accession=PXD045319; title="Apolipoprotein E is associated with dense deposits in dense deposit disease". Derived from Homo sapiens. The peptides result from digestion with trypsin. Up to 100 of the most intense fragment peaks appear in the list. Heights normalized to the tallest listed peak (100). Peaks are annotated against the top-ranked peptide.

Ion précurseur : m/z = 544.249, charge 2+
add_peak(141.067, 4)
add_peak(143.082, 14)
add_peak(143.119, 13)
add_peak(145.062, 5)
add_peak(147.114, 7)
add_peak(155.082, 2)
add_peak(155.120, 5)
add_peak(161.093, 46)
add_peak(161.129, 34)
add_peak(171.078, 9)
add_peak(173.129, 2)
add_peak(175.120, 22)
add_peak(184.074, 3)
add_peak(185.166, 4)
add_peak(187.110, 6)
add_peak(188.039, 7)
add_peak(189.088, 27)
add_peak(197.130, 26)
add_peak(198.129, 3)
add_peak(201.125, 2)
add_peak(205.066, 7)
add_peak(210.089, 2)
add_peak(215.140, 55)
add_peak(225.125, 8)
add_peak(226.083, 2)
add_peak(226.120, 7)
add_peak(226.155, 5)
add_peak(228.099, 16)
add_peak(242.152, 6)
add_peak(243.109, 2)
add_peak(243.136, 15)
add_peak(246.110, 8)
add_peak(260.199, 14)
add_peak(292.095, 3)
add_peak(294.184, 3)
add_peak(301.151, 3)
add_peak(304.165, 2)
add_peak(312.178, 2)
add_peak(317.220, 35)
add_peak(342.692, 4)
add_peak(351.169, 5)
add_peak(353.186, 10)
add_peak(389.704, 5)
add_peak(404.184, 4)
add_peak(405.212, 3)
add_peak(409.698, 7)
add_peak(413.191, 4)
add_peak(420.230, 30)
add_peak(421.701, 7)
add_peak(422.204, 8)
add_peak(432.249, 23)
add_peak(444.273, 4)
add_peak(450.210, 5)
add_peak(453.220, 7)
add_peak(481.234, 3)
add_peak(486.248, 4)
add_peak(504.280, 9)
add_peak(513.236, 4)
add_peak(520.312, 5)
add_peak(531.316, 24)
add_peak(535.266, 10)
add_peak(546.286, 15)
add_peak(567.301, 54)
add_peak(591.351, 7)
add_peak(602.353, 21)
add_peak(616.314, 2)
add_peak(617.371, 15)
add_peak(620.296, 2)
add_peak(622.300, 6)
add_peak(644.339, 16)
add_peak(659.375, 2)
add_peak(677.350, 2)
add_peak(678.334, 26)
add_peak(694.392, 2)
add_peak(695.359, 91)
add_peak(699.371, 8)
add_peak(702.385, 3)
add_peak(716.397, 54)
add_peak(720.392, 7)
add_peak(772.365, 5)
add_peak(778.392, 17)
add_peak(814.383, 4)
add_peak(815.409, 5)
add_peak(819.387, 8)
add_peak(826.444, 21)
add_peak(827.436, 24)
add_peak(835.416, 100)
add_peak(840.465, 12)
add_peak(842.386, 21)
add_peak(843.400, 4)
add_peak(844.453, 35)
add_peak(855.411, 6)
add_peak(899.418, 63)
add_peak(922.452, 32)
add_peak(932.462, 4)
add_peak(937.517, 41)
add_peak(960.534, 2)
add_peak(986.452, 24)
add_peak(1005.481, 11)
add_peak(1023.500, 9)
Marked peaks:
| m/z | ion |
|---|---|
| 147.11 | y1 +K |
| 420.23 | y3 +C(+71.04)V |
| 567.30 | y4 +F |
| 695.36 | y5 +Q |
| 842.39 | y6 +M(+15.99) |
| 421.70 | y6 2+ |
| 899.42 | y7 +G |
| 450.21 | y7 2+ |
| 986.45 | y8 +S |
| 189.09 | b2 +TS |
| 246.11 | b3 +G |
| 678.33 | y5-NH3 |
| 778.39 | y6-CH4SO |
| 389.70 | y6-CH4SO 2+ |
| 413.19 | y6-NH3 2+ |
| 835.42 | y7-CH4SO |
| 922.45 | y8-CH4SO |
| 171.08 | b2-H2O |
| 228.10 | b3-H2O |
| 161.09 | a2 |
| 292.10 | int SGM(+15.99) |
Putative peptide: TSGM(+15.99)QFC(+71.04)VK (0.45)